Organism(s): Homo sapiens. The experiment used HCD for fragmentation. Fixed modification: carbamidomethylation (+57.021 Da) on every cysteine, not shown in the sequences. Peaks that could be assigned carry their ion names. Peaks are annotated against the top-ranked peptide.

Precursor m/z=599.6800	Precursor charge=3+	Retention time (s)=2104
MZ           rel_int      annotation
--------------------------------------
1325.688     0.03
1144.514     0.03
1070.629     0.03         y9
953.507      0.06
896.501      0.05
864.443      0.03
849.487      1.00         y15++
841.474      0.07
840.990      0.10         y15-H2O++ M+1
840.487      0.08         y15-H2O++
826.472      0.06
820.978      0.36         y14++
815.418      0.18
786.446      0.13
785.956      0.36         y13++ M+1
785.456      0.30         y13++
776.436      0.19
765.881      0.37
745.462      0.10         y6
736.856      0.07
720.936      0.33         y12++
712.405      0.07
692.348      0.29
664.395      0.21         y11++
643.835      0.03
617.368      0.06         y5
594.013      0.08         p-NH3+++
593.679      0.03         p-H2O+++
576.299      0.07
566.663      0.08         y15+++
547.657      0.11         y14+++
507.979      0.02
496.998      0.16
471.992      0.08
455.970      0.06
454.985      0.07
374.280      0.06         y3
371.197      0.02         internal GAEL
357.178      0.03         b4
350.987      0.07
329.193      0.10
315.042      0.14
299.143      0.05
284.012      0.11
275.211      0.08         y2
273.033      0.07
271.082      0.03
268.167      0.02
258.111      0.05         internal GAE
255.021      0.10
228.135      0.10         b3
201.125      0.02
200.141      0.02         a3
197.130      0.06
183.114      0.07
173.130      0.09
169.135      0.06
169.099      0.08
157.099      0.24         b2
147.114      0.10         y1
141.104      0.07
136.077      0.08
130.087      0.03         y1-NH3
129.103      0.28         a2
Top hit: VGAELTRPLDKNEVKK (0.90)
Theoretical neutral mass: 1796.0156 Da; Intensity explained: 56%; Backbone bonds with an ion: 11 of 15; Precursor neutral mass: 1796.018 Da